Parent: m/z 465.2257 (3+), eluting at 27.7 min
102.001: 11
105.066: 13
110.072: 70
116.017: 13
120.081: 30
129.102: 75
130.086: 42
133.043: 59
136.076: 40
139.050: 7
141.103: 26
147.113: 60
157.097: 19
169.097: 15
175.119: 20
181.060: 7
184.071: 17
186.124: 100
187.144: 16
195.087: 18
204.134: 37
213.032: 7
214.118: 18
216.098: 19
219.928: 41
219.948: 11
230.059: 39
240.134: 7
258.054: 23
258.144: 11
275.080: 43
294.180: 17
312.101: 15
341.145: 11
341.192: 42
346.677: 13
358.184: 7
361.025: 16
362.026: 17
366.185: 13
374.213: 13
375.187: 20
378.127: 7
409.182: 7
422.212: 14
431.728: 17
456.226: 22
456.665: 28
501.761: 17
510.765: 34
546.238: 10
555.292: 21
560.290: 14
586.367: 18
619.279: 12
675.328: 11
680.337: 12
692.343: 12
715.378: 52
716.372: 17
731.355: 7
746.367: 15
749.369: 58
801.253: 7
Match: C[Carbamidomethyl]NVGTIGHVDHGK
Estimated confidence: near certain, 99%
Also possible: nothing close
Theoretical neutral mass: 1392.6568 Da | Precursor mass error: -1.1 ppm | Share of listed intensity explained: 59% | Cleavages seen: 10 of 12 | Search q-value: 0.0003 | Cleavage: one end was not made by the enzyme | Residues whose order the peaks leave open: C1-N2, G4-T5
What each peak is: 186.12 is y2-H2O, 129.10 is y1-H2O, 110.07 is imm. H, 147.11 is y1, 133.04 is a1, 749.37 is y7, 275.08 is b2, 341.19 is y3, 130.09 is y1-NH3, 204.13 is y2, 510.77 is y10^2, 258.05 is b2-NH3, 456.23 is y4, 555.29 is y5, 375.19 is y7^2, 157.10 is int VG, 195.09 is int GH, 214.12 is int NV, 501.76 is y10-H2O^2, 431.73 is y8^2, 560.29 is y11^2, 366.19 is y7-H2O^2, 346.68 is y6^2, 692.34 is y6, 258.14 is int VGT, 675.33 is y6-NH3, 240.13 is int VGT-H2O, 409.18 is int GHVD, 731.36 is y7-H2O

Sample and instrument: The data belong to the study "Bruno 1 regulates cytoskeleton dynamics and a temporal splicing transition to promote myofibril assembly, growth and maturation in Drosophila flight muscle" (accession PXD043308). The sample derives from Drosophila melanogaster. Conditions of this sample: material: flight muscle. Enzymatic digestion was performed using trypsin. Spectra were recorded on Q Exactive HF using HCD fragmentation.